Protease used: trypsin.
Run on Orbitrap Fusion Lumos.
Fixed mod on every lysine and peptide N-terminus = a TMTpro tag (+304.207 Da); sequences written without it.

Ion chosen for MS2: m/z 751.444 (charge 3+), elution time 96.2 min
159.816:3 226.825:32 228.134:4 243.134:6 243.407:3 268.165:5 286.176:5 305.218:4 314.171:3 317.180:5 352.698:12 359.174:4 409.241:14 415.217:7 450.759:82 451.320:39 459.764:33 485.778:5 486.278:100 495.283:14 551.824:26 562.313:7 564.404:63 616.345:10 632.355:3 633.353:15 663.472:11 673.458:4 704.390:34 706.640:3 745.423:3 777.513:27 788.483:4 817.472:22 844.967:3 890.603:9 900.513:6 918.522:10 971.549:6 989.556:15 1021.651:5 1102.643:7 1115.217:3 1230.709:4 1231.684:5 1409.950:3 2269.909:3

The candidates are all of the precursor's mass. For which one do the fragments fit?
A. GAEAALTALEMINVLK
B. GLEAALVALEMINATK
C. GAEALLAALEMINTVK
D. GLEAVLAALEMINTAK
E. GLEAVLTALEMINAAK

Answer: A, GAEAALTALEMINVLK. The number of matched b and y ions is 13 for A, 1 for B, 3 for C, 1 for D and 1 for E.

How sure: 99%
Matched peaks: 451.320 [y1], 564.404 [y2], 663.472 [y3], 777.513 [y4], 890.603 [y5], 562.313 [b3], 633.353 [b4], 704.390 [b5], 817.472 [b6], 918.522 [b7], 989.556 [b8], 1102.643 [b9], 1231.684 [b10], 900.513 [b7-H2O], 971.549 [b8-H2O], 228.134 [internal IN], 243.134 [internal LE], 268.165 [internal ALT-H2O], 286.176 [internal ALT], 314.171 [internal ALE], 359.174 [internal MIN], 415.217 [internal TALE]